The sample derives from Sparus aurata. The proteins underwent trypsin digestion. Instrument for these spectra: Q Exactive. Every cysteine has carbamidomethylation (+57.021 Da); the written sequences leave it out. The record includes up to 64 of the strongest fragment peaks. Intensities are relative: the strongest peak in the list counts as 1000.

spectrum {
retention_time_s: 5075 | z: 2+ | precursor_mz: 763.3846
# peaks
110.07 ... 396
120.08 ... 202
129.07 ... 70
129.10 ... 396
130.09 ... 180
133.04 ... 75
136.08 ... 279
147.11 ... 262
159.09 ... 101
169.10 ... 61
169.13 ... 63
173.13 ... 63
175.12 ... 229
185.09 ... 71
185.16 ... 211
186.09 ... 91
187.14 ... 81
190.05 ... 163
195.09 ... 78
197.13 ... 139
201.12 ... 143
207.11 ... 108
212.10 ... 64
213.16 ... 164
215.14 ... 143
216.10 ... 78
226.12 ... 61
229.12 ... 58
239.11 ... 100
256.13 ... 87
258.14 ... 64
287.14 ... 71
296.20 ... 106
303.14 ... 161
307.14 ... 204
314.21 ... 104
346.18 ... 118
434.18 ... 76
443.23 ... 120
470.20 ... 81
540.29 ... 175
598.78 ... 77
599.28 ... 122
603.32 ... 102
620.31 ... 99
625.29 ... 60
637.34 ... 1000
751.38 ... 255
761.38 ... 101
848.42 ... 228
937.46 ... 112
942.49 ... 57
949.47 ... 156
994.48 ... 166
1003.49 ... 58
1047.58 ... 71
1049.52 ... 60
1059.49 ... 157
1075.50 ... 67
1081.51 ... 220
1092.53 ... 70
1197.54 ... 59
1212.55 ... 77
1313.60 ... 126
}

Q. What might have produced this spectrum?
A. VLTMSGWNPPPGNR, probability 0.99

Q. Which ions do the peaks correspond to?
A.
y(1)	175.12
y(3)	346.18
y(4)	443.23
y(5)	540.29
y(6)	637.34
y(7)	751.38
y(8)	937.46
y(9)	994.48
y(10)	1081.51
y(11)	1212.55
y(12)	1313.60
b(2)	213.16
b(3)	314.21
y(6)-NH3	620.31
b(3)-H2O	296.20
a(2)	185.16
imm W	159.09

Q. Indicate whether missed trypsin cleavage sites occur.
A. None.

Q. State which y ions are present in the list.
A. y1, y3, y4, y5, y6, y7, y8, y9, y10, y11 and y12.

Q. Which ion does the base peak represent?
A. m/z 637.34 is labelled y(6), which refers to the last 6 residues (PPPGNR), charge 1+.